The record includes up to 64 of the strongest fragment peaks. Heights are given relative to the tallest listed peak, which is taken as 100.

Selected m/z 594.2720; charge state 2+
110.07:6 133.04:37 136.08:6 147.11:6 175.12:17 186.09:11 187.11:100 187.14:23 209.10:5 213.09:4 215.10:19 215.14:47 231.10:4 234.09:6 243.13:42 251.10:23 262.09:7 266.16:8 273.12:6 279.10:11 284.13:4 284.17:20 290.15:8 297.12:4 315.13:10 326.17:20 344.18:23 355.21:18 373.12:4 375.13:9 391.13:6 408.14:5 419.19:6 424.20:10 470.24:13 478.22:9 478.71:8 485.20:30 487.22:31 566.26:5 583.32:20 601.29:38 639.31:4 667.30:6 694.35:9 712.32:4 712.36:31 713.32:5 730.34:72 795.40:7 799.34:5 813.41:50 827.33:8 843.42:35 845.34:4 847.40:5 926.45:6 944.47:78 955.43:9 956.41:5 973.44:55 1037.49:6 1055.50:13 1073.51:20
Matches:
1. DVC(cam)TELDAHK [99%]
Mods: carbamidomethylation on C3
Molecular formula: C48H78N14O19S
Monoisotopic mass: 1186.5288 Da
Share of listed intensity explained: 47%
Bond coverage: 8 of 9
Precursor neutral mass: 1186.529 Da
Residues the ladder does not order: D1-V2
Peaks accounted for:
110.07 → immonium H
133.04 → immonium C(cam)
147.11 → y_1
187.11 → a_2
215.10 → b_2
266.16 → y_2-H2O
284.17 → y_2
326.17 → int. TEL-H2O
344.18 → int. TEL
355.21 → y_3
373.12 → int. C(cam)TE-H2O
375.13 → b_3
391.13 → int. C(cam)TE
470.24 → y_4
478.22 → y_8-H2O++
478.71 → y_8-NH3++
487.22 → y_8++
583.32 → y_5
694.35 → y_6-H2O
712.36 → y_6
795.40 → y_7-H2O
813.41 → y_7
955.43 → y_8-H2O
956.41 → y_8-NH3
973.44 → y_8

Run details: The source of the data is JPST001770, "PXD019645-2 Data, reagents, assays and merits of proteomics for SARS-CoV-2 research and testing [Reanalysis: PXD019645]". The proteins were cleaved with trypsin. Spectra from Orbitrap Fusion Lumos.